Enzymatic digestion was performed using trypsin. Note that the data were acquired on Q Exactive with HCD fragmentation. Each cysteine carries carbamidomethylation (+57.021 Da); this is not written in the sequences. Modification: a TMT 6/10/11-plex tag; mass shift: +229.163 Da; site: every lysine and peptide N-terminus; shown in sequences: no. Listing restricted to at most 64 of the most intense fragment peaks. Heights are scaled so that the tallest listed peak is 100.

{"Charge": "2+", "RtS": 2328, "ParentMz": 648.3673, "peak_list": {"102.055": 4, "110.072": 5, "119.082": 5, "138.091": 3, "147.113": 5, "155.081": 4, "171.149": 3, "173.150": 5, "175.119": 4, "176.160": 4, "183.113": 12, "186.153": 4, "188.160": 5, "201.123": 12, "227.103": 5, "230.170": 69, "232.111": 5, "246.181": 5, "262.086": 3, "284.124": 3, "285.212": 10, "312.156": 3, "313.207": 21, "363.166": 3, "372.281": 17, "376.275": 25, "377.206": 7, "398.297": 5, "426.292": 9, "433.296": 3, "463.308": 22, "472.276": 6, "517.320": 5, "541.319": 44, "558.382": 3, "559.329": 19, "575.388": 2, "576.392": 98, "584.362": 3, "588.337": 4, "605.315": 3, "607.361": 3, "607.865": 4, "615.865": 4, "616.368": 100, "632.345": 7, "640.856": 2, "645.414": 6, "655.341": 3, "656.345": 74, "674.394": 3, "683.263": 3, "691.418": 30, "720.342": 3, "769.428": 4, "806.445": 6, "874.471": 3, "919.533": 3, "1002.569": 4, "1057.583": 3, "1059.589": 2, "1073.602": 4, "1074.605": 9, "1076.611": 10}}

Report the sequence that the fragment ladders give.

The uncharged mass of the precursor at m/z 648.3673 (2+) is 1294.720 Da.

y series | from C-terminus | start H2O + H+ (19.018):
y1 376.275: +357.257 = K(+229.16)
y2 463.308: +87.033 = S
y3 576.392: +113.084 = L/I
y4 691.418: +115.026 = D
y5 806.445: +115.027 = D
y6 919.533: +113.088 = L/I
From the last y ion to the intact peptide (MH+): 376.19 = M(+15.99) with the terminal +229.16

b ladder as read from the N-terminus, with a proton (1.007) as the base:
b1 377.206: +376.199 = M(+15.99) with the terminal +229.16
b3 605.315: +228.109 = possibly D + L/I, or E + V, or M + P
b4 720.342: +115.027 = D
The gap from the last b ion to the whole peptide (MH+, less water) is 557.37, which corresponds to a gap, not read here

So the match is M(ox)IDDLSK, and its mass works out to 1294.721 Da. The mass differences alone cannot distinguish L from I.

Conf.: confident, 99%
Marked peaks: {"376.275": "y1", "463.308": "y2", "576.392": "y3", "691.418": "y4", "806.445": "y5", "919.533": "y6", "377.206": "b1", "605.315": "b3", "720.342": "b4", "558.382": "y3-18", "674.394": "y4-17", "426.292": "b2-64", "472.276": "b2-18", "541.319": "b3-64", "656.345": "b4-64", "769.428": "b5-64", "616.368": "precursor-64^2", "230.170": "intact tag"}